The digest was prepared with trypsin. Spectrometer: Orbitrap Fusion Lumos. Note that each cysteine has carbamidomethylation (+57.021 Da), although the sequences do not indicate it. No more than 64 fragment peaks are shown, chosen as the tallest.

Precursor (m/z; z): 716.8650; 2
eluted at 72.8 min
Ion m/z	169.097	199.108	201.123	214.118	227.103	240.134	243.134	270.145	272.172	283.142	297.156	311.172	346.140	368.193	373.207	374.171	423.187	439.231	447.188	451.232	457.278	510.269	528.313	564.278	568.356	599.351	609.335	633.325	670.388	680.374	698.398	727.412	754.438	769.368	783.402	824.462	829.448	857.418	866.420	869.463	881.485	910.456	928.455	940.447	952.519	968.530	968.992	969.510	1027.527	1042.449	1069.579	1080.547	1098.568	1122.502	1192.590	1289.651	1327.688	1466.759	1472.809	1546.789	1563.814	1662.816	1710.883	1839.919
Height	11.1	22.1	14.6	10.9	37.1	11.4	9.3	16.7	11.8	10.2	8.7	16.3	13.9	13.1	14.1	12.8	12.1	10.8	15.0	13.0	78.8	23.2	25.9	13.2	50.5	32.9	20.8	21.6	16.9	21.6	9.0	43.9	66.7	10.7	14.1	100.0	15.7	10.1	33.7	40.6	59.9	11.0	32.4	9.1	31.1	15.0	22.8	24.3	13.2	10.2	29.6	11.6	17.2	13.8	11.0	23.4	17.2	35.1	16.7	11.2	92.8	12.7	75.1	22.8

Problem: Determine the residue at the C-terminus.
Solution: Arginine, written R.

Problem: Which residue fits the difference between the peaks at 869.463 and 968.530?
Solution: The difference is 99.067, which corresponds to valine (V), residue mass 99.068.

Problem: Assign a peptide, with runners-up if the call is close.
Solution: DTFTVDWPAKPR
Match confidence: firm, 99%

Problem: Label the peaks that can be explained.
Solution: 272.172 -> y2 +PR | 568.356 -> y5 +PAK | 754.438 -> y6 +W | 869.463 -> y7 +D | 968.530 -> y8 +V | 1069.579 -> y9 +T | 346.140 -> b3-H2O | 447.188 -> b4-H2O
Further peaks fit a co-eluting peptide: LSSMPVGGGAAVAVAGPGAAAPAAAK, charge 3, m/z 717.05; its peaks: 201.123 -> b2 | 457.278 -> y5 | 528.313 -> y6 | 599.351 -> y7 | 670.388 -> y8 | 727.412 -> y9 | 824.462 -> y10 | 857.418 -> b10 | 881.485 -> y11 | 928.455 -> b11 | 952.519 -> y12 | 1027.527 -> b12 | 1098.568 -> b13